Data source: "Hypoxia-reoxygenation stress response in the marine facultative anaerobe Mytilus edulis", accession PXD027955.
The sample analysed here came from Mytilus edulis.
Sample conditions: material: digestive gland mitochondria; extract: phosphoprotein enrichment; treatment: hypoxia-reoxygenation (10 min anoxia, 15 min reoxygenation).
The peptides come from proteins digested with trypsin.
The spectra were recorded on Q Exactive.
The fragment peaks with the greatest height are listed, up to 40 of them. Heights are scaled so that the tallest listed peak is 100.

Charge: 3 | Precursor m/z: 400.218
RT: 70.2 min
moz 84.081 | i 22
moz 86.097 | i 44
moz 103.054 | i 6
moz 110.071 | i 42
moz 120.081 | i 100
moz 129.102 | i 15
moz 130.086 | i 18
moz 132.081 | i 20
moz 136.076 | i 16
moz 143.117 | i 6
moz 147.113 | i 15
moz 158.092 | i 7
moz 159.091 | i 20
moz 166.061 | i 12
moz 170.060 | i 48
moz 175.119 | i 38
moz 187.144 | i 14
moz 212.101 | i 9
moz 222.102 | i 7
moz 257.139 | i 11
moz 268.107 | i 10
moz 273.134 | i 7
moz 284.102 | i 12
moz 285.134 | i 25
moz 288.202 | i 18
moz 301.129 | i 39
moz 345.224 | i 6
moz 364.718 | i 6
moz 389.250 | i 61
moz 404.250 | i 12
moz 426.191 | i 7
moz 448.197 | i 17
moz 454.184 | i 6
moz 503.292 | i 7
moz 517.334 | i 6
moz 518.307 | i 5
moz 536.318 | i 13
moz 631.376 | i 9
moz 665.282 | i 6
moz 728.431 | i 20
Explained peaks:
immonium K-NH3 84.081
immonium L/I 86.097
immonium H 110.071
immonium F 120.081
y1-H2O 129.102
y1-NH3 130.086
y1 147.113
immonium W 159.091
y7(2+) 364.718
y4 404.250
y5 517.334
y6 631.376
b5-NH3 665.282
y7 728.431
Candidate: WFHPNISGIK - 0.99
Molecular formula: C58H83N15O13
Monoisotopic mass: 1197.6295 Da
Share of listed intensity explained: 44%
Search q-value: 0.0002
From protein: Tyrosine-protein phosphatase non-receptor type (MEDL_4107, A0A8S3PZ24)
Protein positions: 28-37
Taxon: Mytilus edulis
Precursor neutral mass: 1197.632 Da
Order not shown by the fragments: W1-H3, S7-I9